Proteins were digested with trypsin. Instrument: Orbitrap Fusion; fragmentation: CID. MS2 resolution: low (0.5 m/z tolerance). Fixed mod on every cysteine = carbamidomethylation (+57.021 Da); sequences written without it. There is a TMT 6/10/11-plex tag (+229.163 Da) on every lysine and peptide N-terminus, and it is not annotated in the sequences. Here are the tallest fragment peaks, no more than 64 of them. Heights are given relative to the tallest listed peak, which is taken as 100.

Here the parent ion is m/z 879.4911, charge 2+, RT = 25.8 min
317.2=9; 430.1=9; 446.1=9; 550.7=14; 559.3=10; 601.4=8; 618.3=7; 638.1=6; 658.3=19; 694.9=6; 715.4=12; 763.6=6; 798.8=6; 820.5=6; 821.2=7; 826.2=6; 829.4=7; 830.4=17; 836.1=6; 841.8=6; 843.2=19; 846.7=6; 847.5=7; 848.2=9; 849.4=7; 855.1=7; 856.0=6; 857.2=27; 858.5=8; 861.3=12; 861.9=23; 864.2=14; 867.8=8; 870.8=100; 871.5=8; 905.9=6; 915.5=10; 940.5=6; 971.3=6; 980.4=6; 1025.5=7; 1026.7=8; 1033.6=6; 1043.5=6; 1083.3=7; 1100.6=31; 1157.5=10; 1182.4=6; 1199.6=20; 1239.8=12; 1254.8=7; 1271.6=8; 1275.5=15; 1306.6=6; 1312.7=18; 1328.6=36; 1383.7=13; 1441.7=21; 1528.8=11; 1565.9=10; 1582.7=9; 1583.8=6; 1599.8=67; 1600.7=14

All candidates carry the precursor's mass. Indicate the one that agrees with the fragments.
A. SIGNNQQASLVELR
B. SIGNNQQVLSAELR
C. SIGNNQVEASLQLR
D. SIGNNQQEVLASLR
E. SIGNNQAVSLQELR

(D)
Match counts for b and y ions: 13 for A, 13 for B, 12 for C, 20 for D and 14 for E.

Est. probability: 99%
Fragment assignments: 446.1 = y4; 559.3 = y5 +L; 658.3 = y6 +V; 915.5 = y8 +QE; 1043.5 = y9 +Q; 1157.5 = y10 +N; 1271.6 = y11 +N; 1328.6 = y12 +G; 1441.7 = y13 +I; 317.2 = b1 +S; 430.1 = b2 +I; 601.4 = b4 +GN; 715.4 = b5 +N; 971.3 = b7 +QQ; 1100.6 = b8 +E; 1199.6 = b9 +V; 1312.7 = b10 +L; 1383.7 = b11 +A; 1583.8 = b13 +SL; 1025.5 = y9-H2O; 826.2 = b6-NH3; 1565.9 = b13-H2O; 870.8 = parent-H2O 2+